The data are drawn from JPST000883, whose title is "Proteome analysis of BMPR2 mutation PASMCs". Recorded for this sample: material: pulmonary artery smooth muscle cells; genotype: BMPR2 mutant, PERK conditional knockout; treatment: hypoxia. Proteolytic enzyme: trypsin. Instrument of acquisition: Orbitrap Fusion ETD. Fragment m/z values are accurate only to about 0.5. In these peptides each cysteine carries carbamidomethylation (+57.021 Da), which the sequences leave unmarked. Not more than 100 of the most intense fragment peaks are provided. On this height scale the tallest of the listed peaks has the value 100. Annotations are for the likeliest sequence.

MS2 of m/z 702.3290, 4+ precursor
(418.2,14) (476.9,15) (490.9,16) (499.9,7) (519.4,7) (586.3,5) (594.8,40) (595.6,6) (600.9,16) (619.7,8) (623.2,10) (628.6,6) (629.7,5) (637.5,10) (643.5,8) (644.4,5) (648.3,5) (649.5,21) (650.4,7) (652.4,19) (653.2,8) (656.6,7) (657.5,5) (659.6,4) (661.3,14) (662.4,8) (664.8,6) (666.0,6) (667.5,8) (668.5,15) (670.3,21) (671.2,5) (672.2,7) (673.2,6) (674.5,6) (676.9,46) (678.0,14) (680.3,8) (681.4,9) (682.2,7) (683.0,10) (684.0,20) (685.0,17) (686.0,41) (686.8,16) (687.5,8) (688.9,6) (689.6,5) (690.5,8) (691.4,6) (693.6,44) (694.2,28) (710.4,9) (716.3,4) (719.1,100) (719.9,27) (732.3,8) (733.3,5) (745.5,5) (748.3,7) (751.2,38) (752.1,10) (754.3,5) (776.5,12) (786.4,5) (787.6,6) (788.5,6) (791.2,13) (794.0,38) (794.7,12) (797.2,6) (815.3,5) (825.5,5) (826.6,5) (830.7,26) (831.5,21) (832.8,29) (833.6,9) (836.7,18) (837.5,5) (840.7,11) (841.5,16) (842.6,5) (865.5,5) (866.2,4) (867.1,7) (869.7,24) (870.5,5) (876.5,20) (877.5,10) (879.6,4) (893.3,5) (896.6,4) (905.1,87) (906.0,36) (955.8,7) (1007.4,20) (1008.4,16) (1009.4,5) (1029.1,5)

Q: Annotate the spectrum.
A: 719.1 y12++ | 905.1 y16++ | 676.9 b13-H2O++ | 686.0 b13++ | 794.0 y21+++ | 751.2 y20+++ | 869.7 y23+++ | 649.5 y17+++ | 876.5 y15++ | 1007.4 y8+ | 836.7 y22+++ | 1008.4 y8+ M+1 | 418.2 y3+ | 661.3 y5+ | 732.3 y6+ | 662.4 y5+ M+1 | 733.3 y6+ M+1

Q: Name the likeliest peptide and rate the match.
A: EAVQKFTGHGAEDSRADQFANEWGR, 0.99

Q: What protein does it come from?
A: Serum amyloid A-3 protein (Saa3, P04918), residues 81 to 105.

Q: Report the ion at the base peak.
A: That peak, m/z 719.1, is y12++: the last 12 residues (SRADQFANEWGR), charge 2+.

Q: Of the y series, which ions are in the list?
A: y3, y5, y6, y8, y12, y15, y16, y17, y20, y21, y22 and y23.

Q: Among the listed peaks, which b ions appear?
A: b13.